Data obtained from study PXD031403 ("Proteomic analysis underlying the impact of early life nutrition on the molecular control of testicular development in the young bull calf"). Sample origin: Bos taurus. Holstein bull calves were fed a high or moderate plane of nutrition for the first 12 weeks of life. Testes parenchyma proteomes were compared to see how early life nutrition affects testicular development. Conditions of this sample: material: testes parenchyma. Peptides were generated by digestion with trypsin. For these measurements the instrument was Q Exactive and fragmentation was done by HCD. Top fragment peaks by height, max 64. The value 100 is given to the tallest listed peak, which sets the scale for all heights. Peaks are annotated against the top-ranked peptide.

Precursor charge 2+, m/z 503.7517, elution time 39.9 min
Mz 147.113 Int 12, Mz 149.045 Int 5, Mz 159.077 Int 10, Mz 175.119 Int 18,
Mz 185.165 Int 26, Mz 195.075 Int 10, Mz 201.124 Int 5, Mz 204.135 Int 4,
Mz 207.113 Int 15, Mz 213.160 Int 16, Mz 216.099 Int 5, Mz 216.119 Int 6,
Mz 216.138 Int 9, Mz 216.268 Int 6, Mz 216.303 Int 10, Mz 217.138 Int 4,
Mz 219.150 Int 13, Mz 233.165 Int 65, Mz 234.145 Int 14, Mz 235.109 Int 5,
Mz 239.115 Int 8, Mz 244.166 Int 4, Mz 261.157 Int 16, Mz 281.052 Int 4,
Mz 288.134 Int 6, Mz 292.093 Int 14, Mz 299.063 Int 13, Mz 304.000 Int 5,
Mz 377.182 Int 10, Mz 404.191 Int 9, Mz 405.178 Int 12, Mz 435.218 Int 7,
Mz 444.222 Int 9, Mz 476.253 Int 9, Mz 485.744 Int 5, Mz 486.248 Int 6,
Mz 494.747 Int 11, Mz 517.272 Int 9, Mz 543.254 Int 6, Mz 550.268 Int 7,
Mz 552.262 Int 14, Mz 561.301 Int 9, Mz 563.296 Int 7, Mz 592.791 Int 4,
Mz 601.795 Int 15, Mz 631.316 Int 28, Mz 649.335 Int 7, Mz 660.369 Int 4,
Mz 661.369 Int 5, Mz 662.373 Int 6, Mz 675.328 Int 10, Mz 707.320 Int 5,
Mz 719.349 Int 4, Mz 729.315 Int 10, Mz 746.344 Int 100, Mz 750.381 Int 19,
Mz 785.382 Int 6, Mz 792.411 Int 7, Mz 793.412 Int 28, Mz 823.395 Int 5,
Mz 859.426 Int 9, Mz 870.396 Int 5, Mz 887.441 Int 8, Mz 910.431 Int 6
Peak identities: y1 +R (175.119), y3 +ND (404.191), y4 +L (517.272), y5 +N (631.316), y6 +D (746.344), y7 +I (859.426), b2 +FI (261.157), y6-NH3 (729.315), a2 (233.165), p-H2O^2+ (494.747)
Sequence: FIDNLNDR
Probability: 0.99
Theoretical neutral mass: 1005.4880 Da | Precursor mass error: +0.9 ppm | Intensity explained: 37% | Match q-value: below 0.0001 | Protein: Collagen alpha-1(VI) chain (COL6A1, E1BI98) | Position in protein: 69-76 | Order not shown by the fragments: N6-D7
Probable co-eluting peptide: ASFVDTHTVC(cam)GVSK, 3+, precursor 503.25. Ions: y1 (147.113), b2 (159.077), y2 (234.145), y5 (550.268), y6 (649.335), y7 (750.381), y8 (887.441)